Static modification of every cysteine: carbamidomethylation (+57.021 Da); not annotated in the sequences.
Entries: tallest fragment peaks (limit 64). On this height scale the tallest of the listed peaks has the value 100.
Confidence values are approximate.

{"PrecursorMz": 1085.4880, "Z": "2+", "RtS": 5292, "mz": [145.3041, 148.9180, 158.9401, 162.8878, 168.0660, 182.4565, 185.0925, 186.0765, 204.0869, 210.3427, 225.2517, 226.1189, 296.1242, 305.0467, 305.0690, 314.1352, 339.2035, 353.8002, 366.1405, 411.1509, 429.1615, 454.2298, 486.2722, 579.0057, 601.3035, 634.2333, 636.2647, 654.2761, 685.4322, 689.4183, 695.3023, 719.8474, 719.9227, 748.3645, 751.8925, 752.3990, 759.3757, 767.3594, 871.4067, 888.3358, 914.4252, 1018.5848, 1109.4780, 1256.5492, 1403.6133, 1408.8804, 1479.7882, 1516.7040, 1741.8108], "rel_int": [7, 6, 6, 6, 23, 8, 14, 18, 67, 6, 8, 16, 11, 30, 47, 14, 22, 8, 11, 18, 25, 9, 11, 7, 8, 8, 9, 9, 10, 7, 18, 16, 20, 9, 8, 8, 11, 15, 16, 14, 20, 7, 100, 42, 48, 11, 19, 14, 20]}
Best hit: DPTDPQLFFPTSEGGEMSSK
Estimated probability: 90%
PTMs: none
Elemental formula: C94H140N22O35S
Calculated monoisotopic mass: 2168.9572 Da
Error: +1.9 ppm
Matched intensity: 52%
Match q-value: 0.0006
Source protein: Prosaposin receptor GPR37 (Gpr37, Q9QY42)
Protein positions: 135-154
Residues whose order the peaks leave open: D1-T3, P5-Q6, P10-E13, G14-K20
Peak labels: a2 at 185.0925, PQ internal at 226.1189, b3-18 at 296.1242, b3 at 314.1352, PQL internal at 339.2035, b4-18 at 411.1509, b4 at 429.1615, DPQL internal at 454.2298, PQLF internal at 486.2722, b6-18 at 636.2647, b6 at 654.2761, y7 at 695.3023, b7 at 767.3594, y16^2+ at 871.4067, b8 at 914.4252, y11 at 1109.4780, y12 at 1256.5492, y13 at 1403.6133, y14 at 1516.7040, y16 at 1741.8108

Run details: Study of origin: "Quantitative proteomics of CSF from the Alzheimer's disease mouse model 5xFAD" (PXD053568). The specimen is from Mus musculus. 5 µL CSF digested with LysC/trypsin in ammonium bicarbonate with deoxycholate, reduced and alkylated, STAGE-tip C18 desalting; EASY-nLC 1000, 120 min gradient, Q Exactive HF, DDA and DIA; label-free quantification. Recorded for this sample: material: cerebrospinal fluid. The protease here was trypsin. Acquisition details: instrument Q Exactive HF, fragmentation HCD.